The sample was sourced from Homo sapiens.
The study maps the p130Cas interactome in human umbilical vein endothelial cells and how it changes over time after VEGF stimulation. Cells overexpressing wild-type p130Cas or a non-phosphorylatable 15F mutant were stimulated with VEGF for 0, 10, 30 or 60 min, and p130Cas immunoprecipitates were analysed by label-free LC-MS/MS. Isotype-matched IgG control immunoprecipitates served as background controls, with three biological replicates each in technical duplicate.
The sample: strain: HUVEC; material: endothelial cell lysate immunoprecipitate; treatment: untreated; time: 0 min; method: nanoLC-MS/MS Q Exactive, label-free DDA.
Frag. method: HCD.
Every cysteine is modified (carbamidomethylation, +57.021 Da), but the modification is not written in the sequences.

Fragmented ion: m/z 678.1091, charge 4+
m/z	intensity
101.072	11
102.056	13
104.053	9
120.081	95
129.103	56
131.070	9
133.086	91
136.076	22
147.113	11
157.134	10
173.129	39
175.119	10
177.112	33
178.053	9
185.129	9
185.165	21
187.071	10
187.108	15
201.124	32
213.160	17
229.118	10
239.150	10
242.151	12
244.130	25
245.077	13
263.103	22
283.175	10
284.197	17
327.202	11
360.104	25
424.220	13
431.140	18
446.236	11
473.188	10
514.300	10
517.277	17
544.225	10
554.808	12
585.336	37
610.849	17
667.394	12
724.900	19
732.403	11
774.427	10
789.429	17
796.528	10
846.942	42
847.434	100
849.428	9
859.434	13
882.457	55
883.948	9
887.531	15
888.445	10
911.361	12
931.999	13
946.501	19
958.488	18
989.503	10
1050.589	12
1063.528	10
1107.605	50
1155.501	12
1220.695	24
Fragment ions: 101.07 immonium Q, 102.06 immonium E, 120.08 immonium F, 129.10 y1-H2O, 136.08 immonium Y, 147.11 y1, 187.07 int. AD, 201.12 int. DI-CO, 229.12 int. DI, 242.15 int. LQ, 245.08 int. DE, 263.10 int. FD, 284.20 int. ILG, 360.10 int. DED, 424.22 b8^2, 431.14 int. ADED, 473.19 int. DEDI, 514.30 b5, 517.28 y8-NH3^2, 585.34 b6, 610.85 y10^2, 667.39 y11^2, 724.90 y12^2, 732.40 b7, 774.43 y6, 789.43 y13^2, 846.94 y14^2, 847.43 b8, 882.46 y15^2, 887.53 y7, 932.00 y16^2, 946.50 b9, 989.50 y17^2, 1050.59 y8, 1107.61 y9, 1220.70 y10
Sequences that fit:
* KVGQTAFDVADEDILGYLEELQKK, probability 99%
Mods: none
Formula: C121H193N29O41
Calculated monoisotopic mass: 2708.3909 Da
Intensity explained: 65%
Cleavages seen: 15 of 23
Protein's organism: Homo sapiens
Precursor neutral mass: 2708.407 Da